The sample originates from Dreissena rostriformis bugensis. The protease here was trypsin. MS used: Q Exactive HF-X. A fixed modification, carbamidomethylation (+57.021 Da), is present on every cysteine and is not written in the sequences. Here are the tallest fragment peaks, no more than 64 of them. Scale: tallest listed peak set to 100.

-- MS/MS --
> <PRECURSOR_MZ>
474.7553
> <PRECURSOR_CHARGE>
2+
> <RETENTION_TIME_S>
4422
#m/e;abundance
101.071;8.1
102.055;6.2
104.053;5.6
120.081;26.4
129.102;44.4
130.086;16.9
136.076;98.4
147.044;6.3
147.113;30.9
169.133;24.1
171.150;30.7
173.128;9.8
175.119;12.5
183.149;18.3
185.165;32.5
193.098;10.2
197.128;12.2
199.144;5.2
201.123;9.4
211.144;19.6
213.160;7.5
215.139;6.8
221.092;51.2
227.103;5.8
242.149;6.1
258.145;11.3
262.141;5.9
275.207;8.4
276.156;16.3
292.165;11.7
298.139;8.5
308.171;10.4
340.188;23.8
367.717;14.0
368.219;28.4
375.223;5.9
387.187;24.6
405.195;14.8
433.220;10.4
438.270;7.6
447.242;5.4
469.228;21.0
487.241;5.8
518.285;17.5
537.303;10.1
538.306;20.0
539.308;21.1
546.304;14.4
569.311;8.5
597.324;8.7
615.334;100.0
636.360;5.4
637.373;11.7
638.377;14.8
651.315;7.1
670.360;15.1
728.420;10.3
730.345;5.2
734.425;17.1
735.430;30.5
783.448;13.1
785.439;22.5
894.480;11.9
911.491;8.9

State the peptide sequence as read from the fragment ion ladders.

With m/z 474.7553 and charge 2+, the precursor has a neutral mass of 947.496 Da.

y-ion ladder, read starting at the C-terminus, from H2O plus a proton (19.018):
y1 147.113: +128.095 = K
y2 276.156: +129.043 = E
y3 405.195: +129.039 = E
y4 518.285: +113.090 = L/I
y5 615.334: +97.049 = P
y6 728.420: +113.086 = L/I
y7 785.439: +57.019 = G
Remaining mass between the last y ion and MH+: 163.06 = Y

The match is YGLPLEEK (calculated mass 947.496 Da). The masses do not tell L from I, so that choice is not read from the ladders.

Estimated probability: 0.99
Labelled peaks:
102.055  immonium E
129.102  y1-H2O
130.086  y1-NH3
136.076  immonium Y
147.113  y1
193.098  a2
221.092  b2
258.145  y2-H2O
276.156  y2
308.171  y5^2+
340.188  int. PLE
387.187  y3-H2O
405.195  y3
469.228  int. PLEE
518.285  y4
597.324  y5-H2O
615.334  y5
728.420  y6
785.439  y7
Likely co-fragmented peptide: VVDSLQLTMYKK, charge 3, m/z 475.60; its peaks: b2 199.144, y2 275.207, y3 438.270, y4 569.311, y5 670.360, y6 783.448